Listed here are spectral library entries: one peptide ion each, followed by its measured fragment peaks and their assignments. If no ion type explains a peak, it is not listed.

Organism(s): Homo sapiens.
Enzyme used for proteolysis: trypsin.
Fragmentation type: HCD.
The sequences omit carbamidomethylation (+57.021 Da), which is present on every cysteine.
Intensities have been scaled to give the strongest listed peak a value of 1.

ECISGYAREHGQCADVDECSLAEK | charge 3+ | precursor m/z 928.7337
129.103;0.093 = y1-H2O
147.113;0.125 = y1
186.089;0.104 = internal GQ
272.070;0.155 = b2-H2O
276.155;0.082 = y2
290.082;0.529 = b2
347.194;0.089 = y3
593.255;0.102 = b10-H2O(2+)
602.261;0.103 = b10(2+)
694.803;0.093 = b12(2+)
810.336;0.103 = b14(2+)
836.378;0.176 = y7
867.857;0.169 = b15(2+)
885.712;0.165 = y23(3+)
917.371;0.106 = b16(2+)
922.727;1.000 = prec-H2O(3+)
1039.422;0.121 = b18(2+)
1050.472;0.158 = y9
1147.986;0.361 = y20(2+)
1165.495;0.155 = y10
1191.494;0.341 = y21(2+)
1248.049;0.291 = y22(2+)
1319.531;0.121 = b23(2+)
How sure: 0.99

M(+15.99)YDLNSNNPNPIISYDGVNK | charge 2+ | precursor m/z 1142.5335
129.102;0.048 = y1-H2O
261.156;0.260 = y2
283.112;0.132 = a2
311.107;0.194 = b2
362.135;0.054 = b3-CH4SO
408.122;0.035 = b3-H2O
417.246;0.270 = y4
422.240;0.035 = internal PNPI
426.133;0.416 = b3
511.220;0.054 = a4
532.274;0.208 = y5
535.322;0.044 = internal PNPII
539.218;0.186 = b4
625.263;0.036 = a5
653.259;0.151 = b5
695.338;0.190 = y6
740.295;0.076 = b6
765.344;0.040 = y7-NH3
782.369;1.000 = y7
836.323;0.036 = b7-H2O
837.315;0.043 = b7-NH3
854.336;0.055 = b7
895.453;0.443 = y8
951.354;0.199 = b8-NH3
968.380;0.169 = b8
1008.530;0.035 = y9
1105.589;0.517 = y10
1134.022;0.079 = prec-NH3(2+)
1162.454;0.063 = b10-NH3
1179.475;0.081 = b10
1219.644;0.062 = y11
1299.653;0.054 = y12-NH3
1316.687;0.773 = y12
1430.732;0.156 = y13
1502.689;0.061 = b13
1544.775;0.093 = y14
1631.798;0.118 = y15
1745.842;0.099 = y16
How sure: 0.99